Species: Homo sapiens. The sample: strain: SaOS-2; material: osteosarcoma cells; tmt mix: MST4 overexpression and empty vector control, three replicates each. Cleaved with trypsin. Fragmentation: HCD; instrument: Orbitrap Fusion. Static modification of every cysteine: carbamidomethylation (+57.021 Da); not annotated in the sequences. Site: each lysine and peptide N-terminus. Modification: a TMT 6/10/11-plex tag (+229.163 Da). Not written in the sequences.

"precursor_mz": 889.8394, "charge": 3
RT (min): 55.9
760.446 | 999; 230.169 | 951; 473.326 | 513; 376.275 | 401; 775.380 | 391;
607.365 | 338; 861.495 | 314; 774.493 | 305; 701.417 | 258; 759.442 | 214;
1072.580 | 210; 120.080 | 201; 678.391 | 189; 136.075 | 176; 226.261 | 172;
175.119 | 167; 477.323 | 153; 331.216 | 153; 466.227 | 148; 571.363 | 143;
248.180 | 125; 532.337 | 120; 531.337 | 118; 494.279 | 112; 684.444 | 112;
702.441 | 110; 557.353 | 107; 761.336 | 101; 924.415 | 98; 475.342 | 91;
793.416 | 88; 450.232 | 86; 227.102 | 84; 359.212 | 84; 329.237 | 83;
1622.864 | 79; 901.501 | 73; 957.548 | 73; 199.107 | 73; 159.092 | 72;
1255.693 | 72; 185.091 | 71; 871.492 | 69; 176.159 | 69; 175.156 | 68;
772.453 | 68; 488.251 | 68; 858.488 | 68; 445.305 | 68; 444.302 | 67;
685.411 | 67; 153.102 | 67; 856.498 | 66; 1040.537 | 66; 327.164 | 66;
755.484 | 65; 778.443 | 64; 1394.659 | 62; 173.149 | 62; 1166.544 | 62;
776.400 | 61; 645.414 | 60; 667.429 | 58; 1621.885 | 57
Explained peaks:
- 136.075: imm(Y)
- 230.169: intact tag
- 331.216: a1+
- 359.212: b1+
- 376.275: y1+
- 475.342: y2+
- 488.251: b2+
- 924.415: b6+
- 1040.537: b14++
- 1166.544: b8+
- 1394.659: b10+
Best hit: EEASDYLELDTIKNLVK (confidence 0.90)
Mods: only the fixed ones; Mass error: -0.9 ppm; Taxon: Homo sapiens; Observed mass: 2666.496 Da; Stretches of unproven order: A3-Y6, L7-E8, L9-D10, T11-N14